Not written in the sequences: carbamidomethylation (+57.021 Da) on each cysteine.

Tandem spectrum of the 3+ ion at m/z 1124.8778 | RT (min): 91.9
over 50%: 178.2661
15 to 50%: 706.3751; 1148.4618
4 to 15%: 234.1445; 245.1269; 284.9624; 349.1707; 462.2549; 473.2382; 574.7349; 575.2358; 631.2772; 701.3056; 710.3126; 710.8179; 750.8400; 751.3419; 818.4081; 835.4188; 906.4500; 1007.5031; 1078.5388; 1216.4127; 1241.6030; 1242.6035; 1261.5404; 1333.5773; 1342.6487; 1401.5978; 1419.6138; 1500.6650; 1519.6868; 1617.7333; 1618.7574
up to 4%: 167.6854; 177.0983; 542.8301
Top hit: VENHYDFQDIASVVALTQTYATAEPFIDSK (fairly confident, 90%)
Modified residues: none
Elemental formula: C152H226N36O51
Monoisotopic mass: 3371.6198 Da
Bond coverage: 13 of 29
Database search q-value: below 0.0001
Identified fragments: y2 at 234.1445 | int(PF) at 245.1269 | y3 at 349.1707 | y4 at 462.2549 | int(PFID) at 473.2382 | b9^2+ at 574.7349 | b9^2+ 13C at 575.2358 | b10^2+ at 631.2772 | b12-18^2+ at 701.3056 | y6 at 706.3751 | b12^2+ at 710.3126 | b12^2+ 13C at 710.8179 | b13-18^2+ at 750.8400 | b13-18^2+ 13C at 751.3419 | y7 at 835.4188 | y8 at 906.4500 | y9 at 1007.5031 | y10 at 1078.5388 | b9 at 1148.4618 | y11 at 1241.6030 | y11 13C at 1242.6035 | b10 at 1261.5404 | y12 at 1342.6487 | b12-18 at 1401.5978 | b12 at 1419.6138 | b13-18 at 1500.6650

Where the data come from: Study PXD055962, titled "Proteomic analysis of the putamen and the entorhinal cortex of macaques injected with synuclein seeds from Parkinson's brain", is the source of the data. Baboons were injected in the striatum with small or large alpha-synuclein proteopathic seeds purified from Parkinson's disease brains to study prion-like spreading in primates. Proteomics of the putamen (local) and entorhinal cortex (distant) was performed to assess temporal and spatial responses to seed injection. Proteolytic enzyme: trypsin. Acquisition details: instrument Orbitrap Fusion Lumos, fragmentation HCD.